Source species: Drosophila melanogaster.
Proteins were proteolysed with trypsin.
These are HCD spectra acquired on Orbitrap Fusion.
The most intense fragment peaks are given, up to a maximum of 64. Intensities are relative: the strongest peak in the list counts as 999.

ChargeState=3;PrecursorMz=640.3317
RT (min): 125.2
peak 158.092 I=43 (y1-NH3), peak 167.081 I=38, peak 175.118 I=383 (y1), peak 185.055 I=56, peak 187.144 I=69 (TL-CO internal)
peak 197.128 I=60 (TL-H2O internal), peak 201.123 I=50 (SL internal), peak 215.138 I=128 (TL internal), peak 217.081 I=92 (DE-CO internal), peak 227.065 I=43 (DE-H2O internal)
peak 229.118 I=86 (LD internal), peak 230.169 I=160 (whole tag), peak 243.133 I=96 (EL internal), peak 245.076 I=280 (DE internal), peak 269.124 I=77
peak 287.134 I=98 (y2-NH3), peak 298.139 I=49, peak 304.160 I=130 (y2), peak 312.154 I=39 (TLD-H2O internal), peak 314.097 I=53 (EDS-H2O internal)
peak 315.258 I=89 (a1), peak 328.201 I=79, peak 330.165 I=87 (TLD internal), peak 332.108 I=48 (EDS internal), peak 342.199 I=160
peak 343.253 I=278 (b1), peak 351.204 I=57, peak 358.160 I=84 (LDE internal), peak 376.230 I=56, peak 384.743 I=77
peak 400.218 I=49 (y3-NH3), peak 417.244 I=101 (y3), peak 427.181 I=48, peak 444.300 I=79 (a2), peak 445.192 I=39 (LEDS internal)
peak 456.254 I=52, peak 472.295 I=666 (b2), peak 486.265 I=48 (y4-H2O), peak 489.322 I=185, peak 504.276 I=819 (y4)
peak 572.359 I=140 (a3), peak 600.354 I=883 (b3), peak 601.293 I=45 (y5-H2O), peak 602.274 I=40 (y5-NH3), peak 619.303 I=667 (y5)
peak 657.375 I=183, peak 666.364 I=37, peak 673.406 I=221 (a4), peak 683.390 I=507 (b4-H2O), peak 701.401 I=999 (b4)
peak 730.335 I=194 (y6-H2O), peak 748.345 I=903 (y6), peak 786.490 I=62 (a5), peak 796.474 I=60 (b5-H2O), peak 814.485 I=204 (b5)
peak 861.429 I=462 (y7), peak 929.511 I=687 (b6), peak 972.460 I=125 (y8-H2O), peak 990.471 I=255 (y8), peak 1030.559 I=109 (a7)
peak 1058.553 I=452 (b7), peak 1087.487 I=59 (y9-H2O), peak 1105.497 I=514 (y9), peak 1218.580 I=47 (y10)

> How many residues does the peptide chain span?
Length: 14 residues.

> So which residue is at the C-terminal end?
Arginine, symbol R.

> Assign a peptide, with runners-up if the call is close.
[TMT6plex]-LEQTLDELEDSLER
Chance of being right: 99%

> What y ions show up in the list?
y1, y2, y3, y4, y5, y6, y7, y8, y9 and y10.

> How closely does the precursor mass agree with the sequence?
theoretical_mz=640.3317; error=-0.1 ppm.

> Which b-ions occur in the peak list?
b1, b2, b3, b4, b5, b6 and b7.